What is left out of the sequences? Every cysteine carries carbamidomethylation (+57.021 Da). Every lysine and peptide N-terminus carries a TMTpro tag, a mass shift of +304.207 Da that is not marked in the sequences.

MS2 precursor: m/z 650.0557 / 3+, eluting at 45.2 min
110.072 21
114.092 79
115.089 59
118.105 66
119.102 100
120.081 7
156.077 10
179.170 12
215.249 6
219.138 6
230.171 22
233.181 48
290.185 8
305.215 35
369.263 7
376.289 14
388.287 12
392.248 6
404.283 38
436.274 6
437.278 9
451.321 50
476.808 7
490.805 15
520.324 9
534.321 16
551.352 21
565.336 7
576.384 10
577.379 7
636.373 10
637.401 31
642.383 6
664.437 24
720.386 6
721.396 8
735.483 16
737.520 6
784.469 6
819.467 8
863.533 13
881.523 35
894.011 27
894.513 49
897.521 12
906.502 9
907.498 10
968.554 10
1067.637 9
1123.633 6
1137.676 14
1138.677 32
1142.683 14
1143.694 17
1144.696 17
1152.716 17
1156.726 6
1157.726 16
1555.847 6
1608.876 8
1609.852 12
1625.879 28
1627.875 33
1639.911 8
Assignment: KNESPFWK, confident
Elemental formula: C73[13C]21H145N15[15N]6O22; Monoisotopic mass: 1947.1400 Da; Backbone bonds with an ion: 6 of 7; Species: Homo sapiens; Measured neutral mass: 1947.145 Da
Peak annotations: 451.32 is y1+, 637.40 is y2+, 784.47 is y3+, 881.52 is y4+, 968.55 is y5+, 737.52 is b1+, 369.26 is b1++, 490.81 is b3++, 1067.64 is b4+, 534.32 is b4++, 120.08 is imm F, 305.22 is cleaved tag

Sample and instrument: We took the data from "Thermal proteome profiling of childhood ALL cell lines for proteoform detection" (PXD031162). The material is from Homo sapiens. Sample conditions: material: cells; health: childhood B cell precursor acute lymphoblastic leukemia; extract: soluble protein after heat treatment; fraction: 55. The protease used was trypsin. For these measurements the instrument was Q Exactive HF and fragmentation was done by HCD.